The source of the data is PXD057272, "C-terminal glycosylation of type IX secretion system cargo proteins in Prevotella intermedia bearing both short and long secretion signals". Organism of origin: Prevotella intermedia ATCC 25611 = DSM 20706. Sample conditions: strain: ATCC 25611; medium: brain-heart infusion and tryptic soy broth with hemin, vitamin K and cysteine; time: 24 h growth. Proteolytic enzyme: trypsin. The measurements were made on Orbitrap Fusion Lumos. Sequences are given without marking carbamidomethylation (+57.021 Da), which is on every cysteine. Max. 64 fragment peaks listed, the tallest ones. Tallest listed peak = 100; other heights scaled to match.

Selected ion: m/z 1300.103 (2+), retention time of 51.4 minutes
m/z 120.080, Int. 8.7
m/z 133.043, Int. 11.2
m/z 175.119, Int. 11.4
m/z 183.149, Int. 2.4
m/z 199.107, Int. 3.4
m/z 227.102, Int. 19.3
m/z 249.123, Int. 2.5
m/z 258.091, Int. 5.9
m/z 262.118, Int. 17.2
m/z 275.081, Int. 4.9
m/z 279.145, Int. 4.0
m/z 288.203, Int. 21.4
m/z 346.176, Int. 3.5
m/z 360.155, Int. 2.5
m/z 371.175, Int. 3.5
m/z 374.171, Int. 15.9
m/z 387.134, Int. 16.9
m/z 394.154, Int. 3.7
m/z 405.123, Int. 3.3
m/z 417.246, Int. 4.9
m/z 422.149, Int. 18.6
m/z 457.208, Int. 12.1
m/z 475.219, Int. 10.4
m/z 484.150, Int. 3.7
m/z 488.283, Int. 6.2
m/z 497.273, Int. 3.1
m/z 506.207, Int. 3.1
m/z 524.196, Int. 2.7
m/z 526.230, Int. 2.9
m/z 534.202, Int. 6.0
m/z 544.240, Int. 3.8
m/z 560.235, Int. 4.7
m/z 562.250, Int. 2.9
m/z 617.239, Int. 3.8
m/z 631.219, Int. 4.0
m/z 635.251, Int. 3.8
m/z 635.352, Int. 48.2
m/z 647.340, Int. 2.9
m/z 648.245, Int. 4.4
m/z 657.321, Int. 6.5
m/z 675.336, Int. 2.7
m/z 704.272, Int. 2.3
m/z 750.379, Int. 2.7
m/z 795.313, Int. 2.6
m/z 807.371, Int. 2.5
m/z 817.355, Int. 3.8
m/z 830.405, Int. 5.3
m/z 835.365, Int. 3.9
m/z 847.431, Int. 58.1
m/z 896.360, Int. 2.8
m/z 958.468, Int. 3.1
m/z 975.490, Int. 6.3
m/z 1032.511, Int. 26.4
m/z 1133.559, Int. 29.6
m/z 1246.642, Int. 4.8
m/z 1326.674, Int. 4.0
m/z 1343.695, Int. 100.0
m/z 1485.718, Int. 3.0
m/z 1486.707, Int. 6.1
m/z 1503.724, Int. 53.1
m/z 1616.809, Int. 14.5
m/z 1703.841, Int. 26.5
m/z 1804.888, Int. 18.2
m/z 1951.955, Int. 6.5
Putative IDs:
- FNCPEFTSLCPITGQPDFAEIR: 99%
Mods: only the fixed ones; Formula: C115H171N29O36S2; Intensity explained: 90%; Backbone bonds with an ion: 19 of 21; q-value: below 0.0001; Protein: NADPH-dependent 7-cyano-7-deazaguanine reductase (queF, A0A0H5B2C2); Position in protein: 42-63; Residues whose order the peaks leave open: F1-N2, P4-E5
Fragment ions:
- 1343.70: y12
- 847.43: y7
- 1503.72: y13
- 635.35: y5
- 1133.56: y10
- 1703.84: y15
- 1032.51: y9
- 288.20: y2
- 227.10: int PE
- 422.15: b3
- 1804.89: y16
- 262.12: b2
- 387.13: int CPE
- 374.17: int PEF
- 1616.81: y14
- 175.12: y1
- 133.04: immonium C(cam)
- 475.22: int PEFT
- 120.08: immonium F
- 1951.96: y17
- 975.49: y8
- 488.28: y4
- 1486.71: y13-NH3
- 534.20: int CPEF
- 258.09: int CP
- 830.41: y7-NH3
- 275.08: int NC
- 417.25: y3
- 1246.64: y11
- 560.24: int PDFAE
- 648.25: b5
- 631.22: b5-NH3
- 1326.67: y12-NH3
- 394.15: a3
- 371.18: int LCP
- 199.11: int PE-CO
- 405.12: b3-NH3
- 497.27: int PITGQ
- 958.47: y8-NH3
- 1485.72: y13-H2O
- 562.25: int PEFTS
- 896.36: b7
- 675.34: int PEFTSL
- 750.38: y6
- 795.31: b6
- 360.16: int PDF
- 249.12: int FT